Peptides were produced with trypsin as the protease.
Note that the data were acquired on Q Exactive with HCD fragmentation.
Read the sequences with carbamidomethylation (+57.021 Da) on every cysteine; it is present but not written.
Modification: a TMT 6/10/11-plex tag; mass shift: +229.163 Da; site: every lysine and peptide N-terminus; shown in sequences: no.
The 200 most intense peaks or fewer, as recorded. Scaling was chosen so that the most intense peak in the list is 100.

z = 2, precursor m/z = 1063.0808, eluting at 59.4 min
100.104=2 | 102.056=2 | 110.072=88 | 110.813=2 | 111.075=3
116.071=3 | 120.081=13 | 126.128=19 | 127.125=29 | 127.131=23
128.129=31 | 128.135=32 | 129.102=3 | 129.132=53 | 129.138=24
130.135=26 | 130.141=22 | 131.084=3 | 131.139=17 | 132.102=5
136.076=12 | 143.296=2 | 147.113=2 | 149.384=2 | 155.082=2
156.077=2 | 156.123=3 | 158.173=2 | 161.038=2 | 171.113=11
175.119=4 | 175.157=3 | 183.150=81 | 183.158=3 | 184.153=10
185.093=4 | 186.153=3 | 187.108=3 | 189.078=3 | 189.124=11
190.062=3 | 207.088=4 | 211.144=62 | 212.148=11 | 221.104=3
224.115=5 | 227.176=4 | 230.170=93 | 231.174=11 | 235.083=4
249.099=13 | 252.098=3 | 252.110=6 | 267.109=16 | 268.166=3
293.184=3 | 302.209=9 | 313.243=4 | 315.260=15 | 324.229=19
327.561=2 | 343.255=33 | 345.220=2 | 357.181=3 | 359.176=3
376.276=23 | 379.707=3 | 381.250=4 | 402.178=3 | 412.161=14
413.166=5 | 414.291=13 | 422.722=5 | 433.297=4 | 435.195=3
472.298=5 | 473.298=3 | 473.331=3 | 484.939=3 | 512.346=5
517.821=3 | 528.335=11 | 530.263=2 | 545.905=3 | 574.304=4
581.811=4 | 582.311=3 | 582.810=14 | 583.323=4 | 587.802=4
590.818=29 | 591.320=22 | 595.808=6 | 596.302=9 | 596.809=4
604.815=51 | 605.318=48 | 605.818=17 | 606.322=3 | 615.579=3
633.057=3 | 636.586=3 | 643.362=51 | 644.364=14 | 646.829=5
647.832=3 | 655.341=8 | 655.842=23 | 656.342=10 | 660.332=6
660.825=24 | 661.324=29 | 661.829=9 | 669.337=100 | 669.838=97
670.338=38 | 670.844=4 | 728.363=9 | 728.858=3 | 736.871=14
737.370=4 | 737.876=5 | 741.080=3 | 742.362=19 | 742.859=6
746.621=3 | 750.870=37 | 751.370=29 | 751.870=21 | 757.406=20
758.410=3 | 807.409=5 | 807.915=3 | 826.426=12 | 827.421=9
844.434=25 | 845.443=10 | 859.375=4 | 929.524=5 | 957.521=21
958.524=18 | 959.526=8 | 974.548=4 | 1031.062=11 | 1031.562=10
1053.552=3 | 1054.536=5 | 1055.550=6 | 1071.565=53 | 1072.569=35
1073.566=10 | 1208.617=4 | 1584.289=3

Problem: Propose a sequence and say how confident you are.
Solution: IANDNSLNHEYLPILGL, 99%

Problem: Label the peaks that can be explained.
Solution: 132.102 -> y1, 189.124 -> y2, 302.209 -> y3, 512.346 -> y5, 343.255 -> b1, 414.291 -> b2, 528.335 -> b3, 643.362 -> b4, 757.406 -> b5, 844.434 -> b6, 957.521 -> b7, 1071.565 -> b8, 1208.617 -> b9, 604.815 -> b9++, 669.337 -> b10++, 750.870 -> b11++, 807.409 -> b12++, 171.113 -> y2-H2O, 826.426 -> b6-H2O, 1053.552 -> b8-H2O, 1054.536 -> b8-NH3, 595.808 -> b9-H2O++, 596.302 -> b9-NH3++, 660.332 -> b10-H2O++, 660.825 -> b10-NH3++, 742.362 -> b11-NH3++, 315.260 -> a1, 929.524 -> a7, 183.150 -> int. LP-CO, 211.144 -> int. LP, 224.115 -> int. NH-CO, 227.176 -> int. IL, 249.099 -> int. HE-H2O, 252.110 -> int. NH, 267.109 -> int. HE, 324.229 -> int. LPI, 381.250 -> int. PILG, 102.056 -> Imm-E, 110.072 -> Imm-H, 136.076 -> Imm-Y, 230.170 -> intact tag, 126.128 -> reporter, 127.125 -> reporter, 127.131 -> reporter, 128.129 -> reporter, 128.135 -> reporter, 129.132 -> reporter, 129.138 -> reporter, 130.135 -> reporter, 130.141 -> reporter, 131.139 -> reporter, 111.075 -> Imm-H 13C, 184.153 -> int. LP-CO 13C, 212.148 -> int. LP 13C, 231.174 -> intact tag 13C, 596.809 -> b9-NH3++ 13C, 605.318 -> b9++ 13C, 605.818 -> b9++ 13C2, 606.322 -> b9++ 13C3, 644.364 -> b4 13C, 661.324 -> b10-NH3++ 13C, 661.829 -> b10-NH3++ 13C2, 669.838 -> b10++ 13C, 670.338 -> b10++ 13C2, 670.844 -> b10++ 13C3, 742.859 -> b11-NH3++ 13C, 751.370 -> b11++ 13C, 751.870 -> b11++ 13C2, 758.410 -> b5 13C, 807.915 -> b12++ 13C, 845.443 -> b6 13C, 958.524 -> b7 13C, 959.526 -> b7 13C2, 1072.569 -> b8 13C, 1073.566 -> b8 13C2